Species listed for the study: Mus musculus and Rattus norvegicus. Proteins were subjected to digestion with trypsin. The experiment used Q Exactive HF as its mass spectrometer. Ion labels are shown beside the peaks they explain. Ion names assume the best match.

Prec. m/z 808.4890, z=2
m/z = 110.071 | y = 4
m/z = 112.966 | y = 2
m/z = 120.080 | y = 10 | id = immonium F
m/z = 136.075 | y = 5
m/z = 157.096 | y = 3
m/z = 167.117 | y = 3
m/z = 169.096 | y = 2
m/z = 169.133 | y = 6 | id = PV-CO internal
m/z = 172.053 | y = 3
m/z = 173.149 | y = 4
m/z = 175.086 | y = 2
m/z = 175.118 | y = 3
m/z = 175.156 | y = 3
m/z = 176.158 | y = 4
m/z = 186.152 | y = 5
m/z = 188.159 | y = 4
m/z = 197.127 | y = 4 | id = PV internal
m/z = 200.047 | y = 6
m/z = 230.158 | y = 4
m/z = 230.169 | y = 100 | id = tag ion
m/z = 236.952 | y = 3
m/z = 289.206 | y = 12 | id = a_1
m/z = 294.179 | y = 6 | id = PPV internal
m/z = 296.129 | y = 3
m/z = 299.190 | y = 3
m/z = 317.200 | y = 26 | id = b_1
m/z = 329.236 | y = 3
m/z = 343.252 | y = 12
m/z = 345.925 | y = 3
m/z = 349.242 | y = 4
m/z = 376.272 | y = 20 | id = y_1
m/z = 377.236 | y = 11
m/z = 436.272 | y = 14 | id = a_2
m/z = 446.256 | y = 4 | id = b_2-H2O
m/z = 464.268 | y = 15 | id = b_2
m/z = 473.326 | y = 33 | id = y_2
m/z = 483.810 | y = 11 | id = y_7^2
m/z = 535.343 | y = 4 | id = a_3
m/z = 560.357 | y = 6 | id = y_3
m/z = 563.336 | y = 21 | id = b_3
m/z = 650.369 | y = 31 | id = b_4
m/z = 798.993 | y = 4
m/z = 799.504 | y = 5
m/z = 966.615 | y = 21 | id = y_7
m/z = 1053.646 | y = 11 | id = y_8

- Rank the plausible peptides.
  * [TMT6plex]-SFVSPPVLSPK[TMT6plex]	near certain, 99%

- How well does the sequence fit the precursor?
  Error in ppm: -7.2 (calculated m/z 808.4948).

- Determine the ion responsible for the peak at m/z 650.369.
  m/z 650.369 = b_4; the first 4 residues (SFVS), charge 1+.